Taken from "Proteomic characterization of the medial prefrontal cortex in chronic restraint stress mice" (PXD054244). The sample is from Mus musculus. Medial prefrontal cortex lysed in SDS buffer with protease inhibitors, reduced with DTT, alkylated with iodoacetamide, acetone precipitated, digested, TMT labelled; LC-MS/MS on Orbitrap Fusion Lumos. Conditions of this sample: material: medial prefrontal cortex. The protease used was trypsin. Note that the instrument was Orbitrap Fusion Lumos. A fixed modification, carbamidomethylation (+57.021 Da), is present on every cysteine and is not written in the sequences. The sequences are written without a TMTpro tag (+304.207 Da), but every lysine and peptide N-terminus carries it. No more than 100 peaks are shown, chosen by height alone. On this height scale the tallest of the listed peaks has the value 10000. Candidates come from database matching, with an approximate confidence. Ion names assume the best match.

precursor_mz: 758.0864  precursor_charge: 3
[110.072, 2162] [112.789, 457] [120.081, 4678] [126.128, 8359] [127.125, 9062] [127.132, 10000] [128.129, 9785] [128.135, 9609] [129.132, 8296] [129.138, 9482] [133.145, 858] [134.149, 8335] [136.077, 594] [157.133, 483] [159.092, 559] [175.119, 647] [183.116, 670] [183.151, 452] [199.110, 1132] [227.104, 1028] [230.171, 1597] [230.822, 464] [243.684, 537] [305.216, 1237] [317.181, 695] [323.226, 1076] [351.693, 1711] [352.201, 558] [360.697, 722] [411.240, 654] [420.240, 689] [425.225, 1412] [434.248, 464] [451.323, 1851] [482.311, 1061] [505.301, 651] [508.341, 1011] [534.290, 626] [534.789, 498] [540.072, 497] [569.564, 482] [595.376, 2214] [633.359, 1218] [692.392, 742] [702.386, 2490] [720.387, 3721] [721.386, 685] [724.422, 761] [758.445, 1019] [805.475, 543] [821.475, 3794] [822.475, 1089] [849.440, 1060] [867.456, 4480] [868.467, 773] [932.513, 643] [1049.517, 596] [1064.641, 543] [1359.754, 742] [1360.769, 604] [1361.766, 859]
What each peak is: 451.323 (y1); 508.341 (y2); 595.376 (y3); 724.422 (y4); 821.475 (y5); 411.240 (y5²⁺); 505.301 (b2); 633.359 (b3); 720.387 (b4); 867.456 (b5); 932.513 (y6-H2O); 702.386 (b4-H2O); 849.440 (b5-H2O); 692.392 (a4); 199.110 (int EP-CO); 227.104 (int EP); 120.081 (imm(F)); 305.216 (whole tag); 126.128 (tag reporter); 127.125 (tag reporter); 127.132 (tag reporter); 128.129 (tag reporter); 128.135 (tag reporter); 129.132 (tag reporter); 129.138 (tag reporter); 133.145 (tag reporter); 134.149 (tag reporter); 721.386 (b4 13C); 822.475 (y5 13C); 868.467 (b5 13C)
Call: EAQSFISAAIEPESGK (very strong)
Mods: only the fixed ones | Formula: C88[13C]14H164N20[15N]4O33 | Calculated monoisotopic mass: 2271.2244 Da | Precursor mass error: +5.7 ppm | Matched intensity: 82% | Cleavages seen: 9 of 15 | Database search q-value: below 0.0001 | Protein match: Splicing regulatory glutamine/lysine-rich protein 1 (Srek1, Q8BZX4) | Residues: 171-186 | Organism: Mus musculus | Precursor neutral mass: 2271.237 Da | Order not shown by the fragments: E1-A2, I6-E11